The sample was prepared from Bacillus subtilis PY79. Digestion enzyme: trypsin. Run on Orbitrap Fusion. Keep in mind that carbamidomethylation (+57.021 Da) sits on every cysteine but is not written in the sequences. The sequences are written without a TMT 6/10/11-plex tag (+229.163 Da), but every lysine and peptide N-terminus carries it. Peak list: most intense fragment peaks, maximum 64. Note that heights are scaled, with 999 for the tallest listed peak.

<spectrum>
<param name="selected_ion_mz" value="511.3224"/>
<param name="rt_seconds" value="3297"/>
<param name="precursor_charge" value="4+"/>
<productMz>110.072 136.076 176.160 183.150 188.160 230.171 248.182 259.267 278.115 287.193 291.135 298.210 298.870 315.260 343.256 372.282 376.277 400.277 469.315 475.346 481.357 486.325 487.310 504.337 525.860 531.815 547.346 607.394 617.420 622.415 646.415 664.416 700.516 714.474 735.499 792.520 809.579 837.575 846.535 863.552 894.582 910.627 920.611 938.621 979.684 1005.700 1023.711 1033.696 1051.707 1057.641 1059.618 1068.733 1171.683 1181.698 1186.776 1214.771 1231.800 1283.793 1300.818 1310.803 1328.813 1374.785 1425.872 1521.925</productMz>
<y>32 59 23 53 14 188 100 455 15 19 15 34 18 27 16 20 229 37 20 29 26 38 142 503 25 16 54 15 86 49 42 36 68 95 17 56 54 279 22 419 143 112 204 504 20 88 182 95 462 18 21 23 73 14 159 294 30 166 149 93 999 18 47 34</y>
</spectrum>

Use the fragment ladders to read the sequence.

Taking the precursor at m/z 511.3224 with its charge of 4+, we get a neutral mass of 2041.260 Da.

y series (read from the C-terminus; start 19.018, water plus a proton):
y1 376.277: +357.259 = K(+229.16)
y2 504.337: +128.060 = Q
y3 617.420: +113.083 = L/I
y4 714.474: +97.054 = P
Beyond the last y ion, up to the whole peptide (MH+): 1327.79 = an open gap

b series, read from the N-terminus, beginning at a proton (1.007):
b1 343.256: +342.249 = L/I with the terminal +229.16
b2 700.516: +357.260 = K(+229.16)
b3 837.575: +137.059 = H
b4 938.621: +101.046 = T
b5 1051.707: +113.086 = L/I
b6 1214.771: +163.064 = Y
b7 1328.813: +114.042 = N
b8 1425.872: +97.059 = P
From the last b ion up to MH+ less water: 598.39 = an open gap

Matched peptide: LKHTLYNPLQK. Calculated mass: 2041.266 Da. Telling L from I takes more than these masses.

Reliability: near certain, 99%
Peaks accounted for:
immonium H	110.072
immonium Y	136.076
whole tag	230.171
int YN	278.115
a1	315.260
b1	343.256
y1	376.277
y2-H2O	486.325
y2-NH3	487.310
y2	504.337
y3	617.420
b2	700.516
y4	714.474
a3	809.579
b3	837.575
a4	910.627
b4-H2O	920.611
b4	938.621
a5	1023.711
b5-H2O	1033.696
b5	1051.707
a6	1186.776
b6	1214.771
a7	1300.818
b7-H2O	1310.803
b7	1328.813
b8	1425.872
b9-NH3	1521.925